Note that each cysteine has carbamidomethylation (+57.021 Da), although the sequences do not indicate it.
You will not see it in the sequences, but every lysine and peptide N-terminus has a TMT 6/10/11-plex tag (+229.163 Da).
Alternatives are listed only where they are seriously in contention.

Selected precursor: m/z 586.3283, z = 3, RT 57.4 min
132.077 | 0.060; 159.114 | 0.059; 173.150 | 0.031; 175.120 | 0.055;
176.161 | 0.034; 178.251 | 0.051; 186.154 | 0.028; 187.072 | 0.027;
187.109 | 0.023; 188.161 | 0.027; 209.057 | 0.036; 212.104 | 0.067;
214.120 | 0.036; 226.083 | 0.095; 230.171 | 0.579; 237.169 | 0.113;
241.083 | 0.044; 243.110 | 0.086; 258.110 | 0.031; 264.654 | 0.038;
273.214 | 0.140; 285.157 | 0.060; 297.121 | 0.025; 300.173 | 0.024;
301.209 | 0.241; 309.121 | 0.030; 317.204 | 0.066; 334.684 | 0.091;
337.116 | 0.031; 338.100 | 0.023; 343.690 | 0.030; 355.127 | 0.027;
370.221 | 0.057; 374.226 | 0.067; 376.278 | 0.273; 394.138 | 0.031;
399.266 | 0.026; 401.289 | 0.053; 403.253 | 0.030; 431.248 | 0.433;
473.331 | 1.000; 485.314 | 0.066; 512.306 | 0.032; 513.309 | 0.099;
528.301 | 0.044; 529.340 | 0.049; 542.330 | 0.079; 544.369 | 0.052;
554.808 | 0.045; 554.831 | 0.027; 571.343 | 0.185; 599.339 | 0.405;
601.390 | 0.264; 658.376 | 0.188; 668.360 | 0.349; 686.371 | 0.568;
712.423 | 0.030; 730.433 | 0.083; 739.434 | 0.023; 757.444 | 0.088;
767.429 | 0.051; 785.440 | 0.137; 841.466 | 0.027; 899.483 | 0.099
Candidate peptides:
  SGGPASVNQEGAPK, 99%
Modifications: only the fixed ones
Molecular formula: C69[13C]8H127N19[15N]2O25
Cleavages seen: 13 of 13
Taxon: Desulfitobacterium hafniense
Precursor neutral mass: 1755.963 Da
Peptide ends: one end was not made by the enzyme
Order not fixed by the main ion series: none
Peak identities: 159.11 (int SV-CO), 187.07 (int EG), 187.11 (int SV), 212.10 (int GGP), 214.12 (int VN), 230.17 (cleaved tag), 237.17 (y2²⁺), 243.11 (int NQ), 258.11 (int QE), 317.20 (b1), 374.23 (b2), 376.28 (y1), 403.25 (a3), 431.25 (b3), 473.33 (y2), 528.30 (b4), 544.37 (y3), 571.34 (a5), 599.34 (b5), 601.39 (y4), 658.38 (a6), 668.36 (b6-H2O), 686.37 (b6), 712.42 (y5-H2O), 730.43 (y5), 757.44 (a7), 767.43 (b7-H2O), 785.44 (b7), 841.47 (y6-NH3), 899.48 (b8)

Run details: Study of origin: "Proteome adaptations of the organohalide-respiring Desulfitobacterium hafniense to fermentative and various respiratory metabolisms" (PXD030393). The sample derives from Desulfitobacterium hafniense DCB-2. Experimental condition: strain: DCB-2; material: cells; extract: OFF-Gel peptide fraction; fraction: 07. Digestion enzyme: trypsin. The mass spectrometer used was Orbitrap Fusion Lumos, with HCD as the fragmentation method.